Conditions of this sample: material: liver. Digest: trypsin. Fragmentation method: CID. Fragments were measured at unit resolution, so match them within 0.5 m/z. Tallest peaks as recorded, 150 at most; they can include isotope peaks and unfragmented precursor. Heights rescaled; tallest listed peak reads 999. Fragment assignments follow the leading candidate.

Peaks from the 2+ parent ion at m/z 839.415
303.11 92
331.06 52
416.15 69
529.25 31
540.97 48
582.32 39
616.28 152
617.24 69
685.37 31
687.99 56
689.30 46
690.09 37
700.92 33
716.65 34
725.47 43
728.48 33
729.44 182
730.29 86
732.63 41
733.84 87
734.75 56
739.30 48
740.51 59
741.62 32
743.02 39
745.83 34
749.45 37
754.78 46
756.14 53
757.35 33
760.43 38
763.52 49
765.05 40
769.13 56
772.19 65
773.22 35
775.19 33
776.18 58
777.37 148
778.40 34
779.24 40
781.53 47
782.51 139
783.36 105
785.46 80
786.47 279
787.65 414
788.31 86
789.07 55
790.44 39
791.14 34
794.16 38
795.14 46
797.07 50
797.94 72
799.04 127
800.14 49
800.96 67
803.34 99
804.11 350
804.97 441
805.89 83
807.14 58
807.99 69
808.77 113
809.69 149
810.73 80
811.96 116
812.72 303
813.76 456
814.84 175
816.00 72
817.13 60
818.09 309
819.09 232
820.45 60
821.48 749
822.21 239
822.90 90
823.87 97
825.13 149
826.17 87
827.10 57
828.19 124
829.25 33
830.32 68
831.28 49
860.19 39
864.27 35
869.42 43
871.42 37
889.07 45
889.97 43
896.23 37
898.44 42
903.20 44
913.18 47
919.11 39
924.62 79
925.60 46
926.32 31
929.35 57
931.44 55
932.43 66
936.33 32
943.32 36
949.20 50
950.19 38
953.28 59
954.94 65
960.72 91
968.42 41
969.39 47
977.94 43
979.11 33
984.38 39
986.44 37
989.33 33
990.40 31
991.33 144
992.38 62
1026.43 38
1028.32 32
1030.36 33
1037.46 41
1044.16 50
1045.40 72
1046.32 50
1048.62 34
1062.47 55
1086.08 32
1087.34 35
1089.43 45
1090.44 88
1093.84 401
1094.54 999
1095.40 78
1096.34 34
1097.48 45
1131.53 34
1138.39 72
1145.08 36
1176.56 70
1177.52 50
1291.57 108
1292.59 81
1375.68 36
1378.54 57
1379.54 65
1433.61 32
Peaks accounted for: 822.21 -> a9+; 729.44 -> y7+; 616.28 -> y6+; 782.51 -> y15++; 1291.57 -> y12+; 303.11 -> y3+; 730.29 -> y7+ 13C; 1292.59 -> y12+ 13C; 1045.40 -> b11-NH3+; 1176.56 -> y11+; 416.15 -> y4+; 617.24 -> y6+ 13C; 1378.54 -> y13+; 1062.47 -> b11+; 1177.52 -> y11+ 13C; 949.20 -> b10+; 1046.32 -> b11-NH3+ 13C; 950.19 -> b10+ 13C; 1375.68 -> b14+; 529.25 -> y5+
Likeliest peptide: GGNASN(deam)SC(cam)TVLSLLGAR [0.80]; or GGN(deam)ASNSC(cam)TVLSLLGAR [0.05]
The fragments leave the site open.
Observed mass: 1676.815 Da